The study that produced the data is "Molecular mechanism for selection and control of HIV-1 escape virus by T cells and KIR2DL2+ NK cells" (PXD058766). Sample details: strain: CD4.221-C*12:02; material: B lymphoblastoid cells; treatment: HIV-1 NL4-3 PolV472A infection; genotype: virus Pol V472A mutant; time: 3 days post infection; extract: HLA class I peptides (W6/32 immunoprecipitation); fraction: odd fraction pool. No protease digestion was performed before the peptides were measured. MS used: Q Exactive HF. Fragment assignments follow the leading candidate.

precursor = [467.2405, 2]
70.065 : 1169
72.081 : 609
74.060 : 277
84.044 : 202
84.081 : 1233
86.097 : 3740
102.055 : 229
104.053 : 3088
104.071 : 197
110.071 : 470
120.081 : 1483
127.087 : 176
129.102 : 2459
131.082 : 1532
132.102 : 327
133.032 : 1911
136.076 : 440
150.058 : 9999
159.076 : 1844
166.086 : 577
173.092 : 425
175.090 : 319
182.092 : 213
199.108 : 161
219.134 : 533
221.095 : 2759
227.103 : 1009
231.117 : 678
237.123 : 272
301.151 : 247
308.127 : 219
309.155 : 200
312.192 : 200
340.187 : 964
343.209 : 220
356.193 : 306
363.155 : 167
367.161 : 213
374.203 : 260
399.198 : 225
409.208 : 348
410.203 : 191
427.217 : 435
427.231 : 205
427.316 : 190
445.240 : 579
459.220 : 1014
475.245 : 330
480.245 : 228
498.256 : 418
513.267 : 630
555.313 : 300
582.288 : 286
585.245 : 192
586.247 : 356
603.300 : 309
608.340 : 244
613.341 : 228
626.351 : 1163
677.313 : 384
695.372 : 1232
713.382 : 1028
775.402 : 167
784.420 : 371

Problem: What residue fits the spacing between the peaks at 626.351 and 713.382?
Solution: The gap comes to 87.031. The residue that fits is serine (S), residue mass 87.032.

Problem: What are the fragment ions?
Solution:
150.06,y1
86.10,imm L/I
104.05,imm M
221.10,y2
159.08,b2
131.08,a2
84.08,imm K-NH3
695.37,b7-H2O
70.07,imm P
626.35,b6
713.38,b7
227.10,int(PE)
340.19,int(PEI)
513.27,b5
427.22,int(PEIS)
498.26,int(PEISA)
784.42,b8
608.34,b6-H2O
102.06,imm E
308.13,y3
84.04,imm E-H2O
775.40,y7
199.11,int(PE-CO)

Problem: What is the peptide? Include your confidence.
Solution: SAKPEISAM (confidence 99%)

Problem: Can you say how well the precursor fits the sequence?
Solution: Using the theoretical m/z of 467.2391, one obtains an error of +2.9 ppm.

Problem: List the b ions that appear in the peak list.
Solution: b2, b5, b6, b7 and b8.

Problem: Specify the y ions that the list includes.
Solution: y1, y2, y3 and y7.